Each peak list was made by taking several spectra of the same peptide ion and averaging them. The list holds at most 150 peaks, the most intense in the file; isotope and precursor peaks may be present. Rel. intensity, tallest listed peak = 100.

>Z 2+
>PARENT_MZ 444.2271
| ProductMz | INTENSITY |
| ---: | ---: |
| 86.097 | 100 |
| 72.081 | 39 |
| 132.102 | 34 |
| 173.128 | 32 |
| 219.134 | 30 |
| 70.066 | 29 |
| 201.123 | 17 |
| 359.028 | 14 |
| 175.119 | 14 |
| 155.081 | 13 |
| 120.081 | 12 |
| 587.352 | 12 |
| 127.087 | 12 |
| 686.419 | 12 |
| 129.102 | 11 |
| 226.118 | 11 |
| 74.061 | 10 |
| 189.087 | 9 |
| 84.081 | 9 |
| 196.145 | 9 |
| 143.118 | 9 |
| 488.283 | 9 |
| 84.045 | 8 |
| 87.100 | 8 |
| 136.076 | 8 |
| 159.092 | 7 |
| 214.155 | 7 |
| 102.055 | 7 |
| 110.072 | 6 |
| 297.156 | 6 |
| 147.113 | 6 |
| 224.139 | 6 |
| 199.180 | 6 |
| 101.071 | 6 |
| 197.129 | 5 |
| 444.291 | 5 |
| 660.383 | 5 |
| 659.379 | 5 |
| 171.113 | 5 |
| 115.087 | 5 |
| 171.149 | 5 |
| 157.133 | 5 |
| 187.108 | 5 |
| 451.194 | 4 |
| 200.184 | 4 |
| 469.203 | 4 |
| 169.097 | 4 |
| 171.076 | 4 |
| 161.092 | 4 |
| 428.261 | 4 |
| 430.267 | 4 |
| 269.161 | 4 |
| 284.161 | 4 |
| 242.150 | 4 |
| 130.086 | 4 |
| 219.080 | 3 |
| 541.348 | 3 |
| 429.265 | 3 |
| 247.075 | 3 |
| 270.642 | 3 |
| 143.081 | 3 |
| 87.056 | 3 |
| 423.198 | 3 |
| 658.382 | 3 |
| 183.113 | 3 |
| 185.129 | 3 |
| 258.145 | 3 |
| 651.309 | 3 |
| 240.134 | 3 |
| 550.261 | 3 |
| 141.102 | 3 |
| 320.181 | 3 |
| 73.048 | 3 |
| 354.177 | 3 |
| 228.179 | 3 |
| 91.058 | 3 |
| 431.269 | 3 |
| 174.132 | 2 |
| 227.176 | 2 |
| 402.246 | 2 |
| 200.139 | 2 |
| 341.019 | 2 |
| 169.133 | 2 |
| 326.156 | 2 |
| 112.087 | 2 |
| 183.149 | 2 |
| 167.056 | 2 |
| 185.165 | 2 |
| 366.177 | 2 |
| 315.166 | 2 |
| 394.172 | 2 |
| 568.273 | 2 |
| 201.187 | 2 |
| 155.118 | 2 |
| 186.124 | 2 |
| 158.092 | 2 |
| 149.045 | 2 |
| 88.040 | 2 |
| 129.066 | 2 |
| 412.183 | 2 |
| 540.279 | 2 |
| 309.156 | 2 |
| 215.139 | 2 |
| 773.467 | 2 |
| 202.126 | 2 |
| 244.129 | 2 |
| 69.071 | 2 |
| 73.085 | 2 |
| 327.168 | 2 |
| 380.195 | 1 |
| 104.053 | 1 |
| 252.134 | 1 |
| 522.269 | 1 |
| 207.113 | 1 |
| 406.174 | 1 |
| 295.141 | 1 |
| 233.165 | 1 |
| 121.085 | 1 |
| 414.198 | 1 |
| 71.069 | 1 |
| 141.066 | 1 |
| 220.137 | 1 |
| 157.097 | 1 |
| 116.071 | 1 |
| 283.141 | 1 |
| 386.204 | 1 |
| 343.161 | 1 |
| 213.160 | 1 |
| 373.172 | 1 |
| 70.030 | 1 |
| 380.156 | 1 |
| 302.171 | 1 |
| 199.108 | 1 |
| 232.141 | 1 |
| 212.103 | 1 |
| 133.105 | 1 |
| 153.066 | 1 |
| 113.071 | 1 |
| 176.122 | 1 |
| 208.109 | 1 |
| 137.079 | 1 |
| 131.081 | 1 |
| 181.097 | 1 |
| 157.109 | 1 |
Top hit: GPAAGN(deam)VTSL
Confidence: 0.99
PTMs: deamidation on N6
Molecular formula: C37H62N10O15
Theoretical neutral mass: 886.4396 Da
Backbone bonds with an ion: 8 of 9
Identified fragments: y1 at 132.102 | y2 at 219.134 | y3 at 320.181 | b2 at 155.081 | b3 at 226.118 | b4 at 297.156 | b5 at 354.177 | b6 at 469.203 | b7 at 568.273 | y2-H2O at 201.123 | y3-H2O at 302.171 | b3-H2O at 208.109 | b6-H2O at 451.194 | b7-H2O at 550.261 | b8-H2O at 651.309 | a2 at 127.087 | a4 at 269.161 | a7 at 540.279 | int AG-CO at 101.071 | int AA-CO at 115.087 | int AG at 129.066 | int PA-CO at 141.102 | int AA at 143.081 | int TS-CO at 161.092 | int PA at 169.097 | int TS-H2O at 171.076 | int TS at 189.087 | int PAA at 240.134 | int AGN(deam)V at 343.161 | int GN(deam)VT at 373.172 | int PAAGN(deam) at 412.183 | imm(P) at 70.066 | imm(V) at 72.081 | imm(T) at 74.061 | imm(L/I) at 86.097 | imm(P)+i at 71.069 | imm(V)+i at 73.085 | imm(L/I)+i at 87.100 | y1+i at 133.105 | y2-H2O+i at 202.126 | y2+i at 220.137

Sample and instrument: The sample was sourced from Escherichia coli. For these spectra the fragmentation method was HCD.